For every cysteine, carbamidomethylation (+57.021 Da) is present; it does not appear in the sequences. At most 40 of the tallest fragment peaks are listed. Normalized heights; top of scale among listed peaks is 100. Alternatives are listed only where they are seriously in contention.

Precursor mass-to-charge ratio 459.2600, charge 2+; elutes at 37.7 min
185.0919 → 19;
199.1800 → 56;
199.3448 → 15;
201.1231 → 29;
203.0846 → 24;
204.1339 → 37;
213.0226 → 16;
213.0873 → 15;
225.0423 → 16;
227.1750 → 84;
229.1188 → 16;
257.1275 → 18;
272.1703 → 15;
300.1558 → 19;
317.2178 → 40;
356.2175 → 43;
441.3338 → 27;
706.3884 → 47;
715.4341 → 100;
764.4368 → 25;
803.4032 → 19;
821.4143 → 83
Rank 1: AMADLVLGK
Estimated probability: 90%
Modified residues: none
Calculated mass: 916.5052 Da
Matched intensity: 29%
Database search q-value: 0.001
Source protein: FAD-dependent oxidoreductase 2 FAD-binding domain-containing protein (CTHT_0020680, G0S3E1)
Residues: 560-568
Protein's organism: Chaetomium thermophilum
Interpreted peaks:
185.0919 → 19 "none";
199.1800 → 56 "none";
199.3448 → 15 "none";
201.1231 → 29 "none";
203.0846 → 24 "b2";
204.1339 → 37 "y2";
213.0226 → 16 "none";
213.0873 → 15 "none";
225.0423 → 16 "none";
227.1750 → 84 "none";
229.1188 → 16 "none";
257.1275 → 18 "none";
272.1703 → 15 "none";
300.1558 → 19 "internal ADL";
317.2178 → 40 "y3";
356.2175 → 43 "none";
441.3338 → 27 "none";
706.3884 → 47 "none";
715.4341 → 100 "y7";
764.4368 → 25 "none";
803.4032 → 19 "none";
821.4143 → 83 "none"

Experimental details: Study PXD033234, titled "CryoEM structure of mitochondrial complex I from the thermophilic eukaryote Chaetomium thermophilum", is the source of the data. Organism: Thermochaetoides thermophila. Recorded for this sample: material: purified mitochondrial complex I. Protein cleavage by trypsin. MS instrument: Orbitrap Fusion Lumos | fragmentation: HCD.